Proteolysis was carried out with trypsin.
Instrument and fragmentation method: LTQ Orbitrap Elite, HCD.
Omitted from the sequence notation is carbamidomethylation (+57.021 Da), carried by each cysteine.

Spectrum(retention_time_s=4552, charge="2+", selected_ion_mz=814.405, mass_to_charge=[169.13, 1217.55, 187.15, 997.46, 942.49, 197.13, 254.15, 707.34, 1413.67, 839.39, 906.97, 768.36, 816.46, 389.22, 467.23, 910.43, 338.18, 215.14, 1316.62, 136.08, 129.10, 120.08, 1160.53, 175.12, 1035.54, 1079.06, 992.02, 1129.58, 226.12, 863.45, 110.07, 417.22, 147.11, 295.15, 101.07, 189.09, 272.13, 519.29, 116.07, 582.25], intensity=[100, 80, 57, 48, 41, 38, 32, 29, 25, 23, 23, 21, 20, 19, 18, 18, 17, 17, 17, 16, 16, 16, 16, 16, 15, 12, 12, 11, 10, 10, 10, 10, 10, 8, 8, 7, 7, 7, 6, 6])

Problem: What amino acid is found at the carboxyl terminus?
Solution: That is arginine (R).

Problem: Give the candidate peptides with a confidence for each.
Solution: TIPVGYSAASVDEYR
Confidence in the match: 99%

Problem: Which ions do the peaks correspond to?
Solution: 1217.55: y11; 187.15: a2; 997.46: y9; 197.13: b2-18; 254.15: internal-PVG; 707.34: y13^2; 1413.67: y13; 839.39: y7; 768.36: y6; 467.23: y3; 910.43: y8; 338.18: y2; 215.14: b2; 1316.62: y12; 136.08: immonium Y; 1160.53: y10; 175.12: y1; 417.22: internal-PVGY; 582.25: y4

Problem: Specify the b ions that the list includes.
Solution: b2.

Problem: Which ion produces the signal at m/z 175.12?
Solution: m/z 175.12: y1, the last residue (R), charge 1+.

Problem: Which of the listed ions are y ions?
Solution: y1, y2, y3, y4, y6, y7, y8, y9, y10, y11, y12 and y13.